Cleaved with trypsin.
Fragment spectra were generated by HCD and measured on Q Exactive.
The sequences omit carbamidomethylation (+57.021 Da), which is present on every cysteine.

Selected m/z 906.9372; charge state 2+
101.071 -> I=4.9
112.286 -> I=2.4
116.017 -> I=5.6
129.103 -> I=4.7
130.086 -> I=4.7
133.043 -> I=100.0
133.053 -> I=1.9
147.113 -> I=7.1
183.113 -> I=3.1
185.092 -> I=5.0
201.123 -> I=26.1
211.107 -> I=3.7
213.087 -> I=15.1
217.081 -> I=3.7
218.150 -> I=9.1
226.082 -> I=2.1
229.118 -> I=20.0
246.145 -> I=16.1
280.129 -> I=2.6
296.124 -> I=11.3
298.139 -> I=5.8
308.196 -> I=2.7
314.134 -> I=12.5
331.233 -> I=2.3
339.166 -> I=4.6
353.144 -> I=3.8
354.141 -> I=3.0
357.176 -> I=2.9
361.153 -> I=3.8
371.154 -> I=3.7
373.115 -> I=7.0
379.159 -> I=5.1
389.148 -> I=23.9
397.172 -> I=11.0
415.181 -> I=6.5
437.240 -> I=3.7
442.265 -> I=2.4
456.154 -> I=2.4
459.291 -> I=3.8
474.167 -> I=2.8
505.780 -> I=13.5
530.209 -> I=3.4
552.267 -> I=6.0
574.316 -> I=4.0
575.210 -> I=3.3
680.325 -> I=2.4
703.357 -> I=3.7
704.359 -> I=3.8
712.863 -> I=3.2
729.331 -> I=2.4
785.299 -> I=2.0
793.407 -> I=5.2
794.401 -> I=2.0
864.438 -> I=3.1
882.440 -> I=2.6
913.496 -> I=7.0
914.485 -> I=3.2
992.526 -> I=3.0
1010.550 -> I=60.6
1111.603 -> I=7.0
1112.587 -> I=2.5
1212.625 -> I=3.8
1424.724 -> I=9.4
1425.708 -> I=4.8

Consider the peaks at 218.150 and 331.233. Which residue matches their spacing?
The gap equals 113.083 and corresponds to leucine or isoleucine (L/I), which has a residue mass of 113.084.

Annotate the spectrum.
ion	m/z
Imm-C(cam)	133.043
y_9	1010.550
a_2	201.123
b_3	389.148
b_2	229.118
internal PD	213.087
y_9^2	505.780
internal PDT	314.134
internal PDT-18	296.124
y_13	1424.724
y_2	218.150
y_1	147.113
y_10	1111.603
y_8	913.496
internal CPD	373.115
internal PDTT	415.181
internal PPIED	552.267
internal PD-28	185.092
Imm-Q	101.071
y_1-17	130.086
y_1-18	129.103
y_5	574.316
y_13-17^2	704.359
y_4	459.291
a_3	361.153
internal DT	217.081
internal PPIE	437.240
y_6	703.357
b_2-18	211.107
y_13^2	712.863
internal DQI	357.176
internal CPDT	474.167
internal PPI	308.196
internal PPIEDQ	680.325
y_4-17	442.265
y_3	331.233

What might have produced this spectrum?
DLCPDTTPPIEDQIAK, 0.99

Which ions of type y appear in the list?
y1, y2, y3, y4, y5, y6, y8, y9, y10 and y13.

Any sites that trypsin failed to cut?
None.